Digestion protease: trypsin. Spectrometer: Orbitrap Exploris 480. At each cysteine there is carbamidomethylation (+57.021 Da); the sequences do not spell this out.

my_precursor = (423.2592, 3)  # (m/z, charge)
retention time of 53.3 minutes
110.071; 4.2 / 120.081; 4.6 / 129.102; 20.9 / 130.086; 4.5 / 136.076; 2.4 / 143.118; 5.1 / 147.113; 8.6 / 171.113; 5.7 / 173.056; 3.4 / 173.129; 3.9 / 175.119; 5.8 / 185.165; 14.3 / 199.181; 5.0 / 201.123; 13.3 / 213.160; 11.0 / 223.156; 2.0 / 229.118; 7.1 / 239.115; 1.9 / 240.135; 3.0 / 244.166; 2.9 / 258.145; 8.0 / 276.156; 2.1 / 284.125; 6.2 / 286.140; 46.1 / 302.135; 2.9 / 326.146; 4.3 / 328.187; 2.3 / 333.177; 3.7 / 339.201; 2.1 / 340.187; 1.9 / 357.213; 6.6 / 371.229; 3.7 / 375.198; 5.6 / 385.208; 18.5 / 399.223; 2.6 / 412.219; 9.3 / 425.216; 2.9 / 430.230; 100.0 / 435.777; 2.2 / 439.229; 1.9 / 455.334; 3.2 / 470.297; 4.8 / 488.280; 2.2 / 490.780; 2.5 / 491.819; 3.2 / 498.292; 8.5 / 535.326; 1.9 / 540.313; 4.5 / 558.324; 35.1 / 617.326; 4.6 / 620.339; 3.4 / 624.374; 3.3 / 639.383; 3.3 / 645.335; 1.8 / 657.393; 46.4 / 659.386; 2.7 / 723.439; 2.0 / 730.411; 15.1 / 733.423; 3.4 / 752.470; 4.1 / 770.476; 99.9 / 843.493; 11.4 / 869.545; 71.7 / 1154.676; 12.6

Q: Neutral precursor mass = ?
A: Multiplying (m/z − 1.00728) by 3 gives a neutral mass of 1266.756 Da.

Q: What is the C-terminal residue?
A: Lysine, written K.

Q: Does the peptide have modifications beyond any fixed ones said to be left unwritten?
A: No, nothing to report.

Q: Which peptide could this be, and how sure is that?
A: IGDIVLVKPGEK, probability 0.99

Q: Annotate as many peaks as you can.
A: y1 147.11, y2 276.16, y3 333.18, y4 430.23, y5 558.32, y6 657.39, y7 770.48, y8 869.55, y9^2 491.82, y11 1154.68, b2 171.11, b3 286.14, b4 399.22, b5 498.29, y1-H2O 129.10, y1-NH3 130.09, y4-H2O 412.22, y5-H2O 540.31, y6-H2O 639.38, y7-H2O 752.47, a2 143.12, a3 258.15, a4 371.23, a5 470.30, internal-GD 173.06, internal-IV-CO 185.17, internal-DI-CO 201.12, internal-IV 213.16, internal-DI 229.12, internal-PGE 284.13, internal-DIV 328.19, internal-GDIV 385.21

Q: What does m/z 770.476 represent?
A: Peak at m/z 770.476, assigned y7: the last 7 residues (LVKPGEK), charge 1+.

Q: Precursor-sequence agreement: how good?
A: Using the theoretical m/z of 423.2589, one obtains an error of +0.8 ppm.

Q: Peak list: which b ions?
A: b2, b3, b4 and b5.